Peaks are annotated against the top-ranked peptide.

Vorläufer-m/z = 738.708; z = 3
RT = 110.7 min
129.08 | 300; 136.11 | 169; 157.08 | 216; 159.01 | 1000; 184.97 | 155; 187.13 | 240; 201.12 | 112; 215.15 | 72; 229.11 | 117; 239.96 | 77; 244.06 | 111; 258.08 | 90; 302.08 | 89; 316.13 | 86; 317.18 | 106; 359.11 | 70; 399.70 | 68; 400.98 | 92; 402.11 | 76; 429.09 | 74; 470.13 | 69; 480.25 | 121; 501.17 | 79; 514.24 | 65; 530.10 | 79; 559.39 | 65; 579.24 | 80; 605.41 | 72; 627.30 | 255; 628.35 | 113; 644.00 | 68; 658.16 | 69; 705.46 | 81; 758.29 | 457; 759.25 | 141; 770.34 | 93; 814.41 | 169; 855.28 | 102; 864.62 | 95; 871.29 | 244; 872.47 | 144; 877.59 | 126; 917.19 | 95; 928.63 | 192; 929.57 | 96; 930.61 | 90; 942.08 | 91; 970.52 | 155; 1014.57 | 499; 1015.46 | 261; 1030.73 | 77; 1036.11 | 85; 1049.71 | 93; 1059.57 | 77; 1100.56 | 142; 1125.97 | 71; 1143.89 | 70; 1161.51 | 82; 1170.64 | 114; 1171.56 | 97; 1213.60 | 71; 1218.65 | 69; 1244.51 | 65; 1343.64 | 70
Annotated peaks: 317.18 is y3 +AAR; 480.25 is y4 +Y; 627.30 is y5 +F; 758.29 is y6 +M; 871.29 is y7 +L; 970.52 is y8 +V; 1170.64 is y10 +AE; 814.41 is y14^2; 928.63 is y16^2 +EV; 1014.57 is y18^2 +GD; 187.13 is b2 +SV; 244.06 is b3 +G; 359.11 is b4 +D; 1244.51 is b12; 1343.64 is b13 +V; 157.08 is y1-H2O; 229.11 is y2-NH3; 470.13 is b5-H2O; 159.01 is a2; 136.11 is immonium Y; 628.35 is y5 13C; 759.25 is y6 13C; 872.47 is y7 13C; 1171.56 is y10 13C
Proposed peptides: {"SVGDEVITDKAEVLMFYAAR": "99%"}
PTMs: none
Formula: C98H156N24O32S
Explained intensity: 56%
Backbone bonds with an ion: 11 of 19
Stretches of unproven order: S1-V2, E5-V6, I7-K10, A11-E12, A18-R20

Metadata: Cleavage enzyme: trypsin. These are HCD spectra acquired on Orbitrap Fusion. Fragment m/z values are accurate only to about 0.5.